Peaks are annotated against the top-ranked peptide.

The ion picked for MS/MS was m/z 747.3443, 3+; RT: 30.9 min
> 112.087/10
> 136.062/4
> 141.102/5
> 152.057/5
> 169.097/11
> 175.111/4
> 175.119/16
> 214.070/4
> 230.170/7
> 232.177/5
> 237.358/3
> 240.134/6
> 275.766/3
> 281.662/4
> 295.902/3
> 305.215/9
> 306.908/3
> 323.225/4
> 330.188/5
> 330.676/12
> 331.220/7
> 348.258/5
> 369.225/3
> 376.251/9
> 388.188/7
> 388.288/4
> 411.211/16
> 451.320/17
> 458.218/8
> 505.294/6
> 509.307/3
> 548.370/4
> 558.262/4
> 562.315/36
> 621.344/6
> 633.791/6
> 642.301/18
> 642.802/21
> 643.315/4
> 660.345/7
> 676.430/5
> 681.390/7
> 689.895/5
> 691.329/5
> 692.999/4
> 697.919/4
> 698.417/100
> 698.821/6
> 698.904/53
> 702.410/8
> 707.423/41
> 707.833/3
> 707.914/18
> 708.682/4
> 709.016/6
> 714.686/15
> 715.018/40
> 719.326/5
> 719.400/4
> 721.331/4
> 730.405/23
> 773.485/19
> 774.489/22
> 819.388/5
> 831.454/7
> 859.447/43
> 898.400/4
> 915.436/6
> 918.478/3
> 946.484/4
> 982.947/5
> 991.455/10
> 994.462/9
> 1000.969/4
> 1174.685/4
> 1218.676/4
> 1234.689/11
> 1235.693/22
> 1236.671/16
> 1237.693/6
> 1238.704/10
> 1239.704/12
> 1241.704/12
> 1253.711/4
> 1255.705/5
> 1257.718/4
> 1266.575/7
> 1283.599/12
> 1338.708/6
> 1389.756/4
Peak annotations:
112.09 → Imm-R-17
175.12 → y1
240.13 → int. PAA
305.22 → tag ion
330.68 → y5^2+
331.22 → y2
348.26 → a1
376.25 → b1
388.19 → y6^2+
458.22 → y8-98^2+
505.29 → b2
558.26 → y10-98^2+
562.32 → b3
642.30 → y12-98^2+
642.80 → y12-98^2+ isotope
643.32 → y5-17
660.35 → y5
702.41 → a5
714.69 → precursor-98^3+
730.41 → b5
831.45 → a6
859.45 → b6
1283.60 → y12-98
Leading candidate: (tmtpro)-AEGPAEPAAEAS(ph)DEAERR
ID confidence: secure
Chemical formula: C82[13C]7H144N25[15N]2O38P; Calculated mass: 2239.0079 Da; Matched intensity: 31%; Cleavages seen: 9 of 17; Species: Homo sapiens; Neutral mass: 2239.011 Da; Peptide ends: one end was not made by the enzyme; Order not fixed by the main ion series: P4-A5, P7-S12, E14-E16

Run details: In terms of species, the sample is from Homo sapiens. Sample conditions: strain: HEC-50B; material: cells; time: 12 days culture; extract: phosphopeptides (Fe-NTA enrichment); mixed conditions: wild type and MAPK14 knockout, 2D monolayer and 3D spheroid; fraction: 1. The protease here was trypsin. The spectra come from Orbitrap Exploris 480, and fragmentation was by HCD.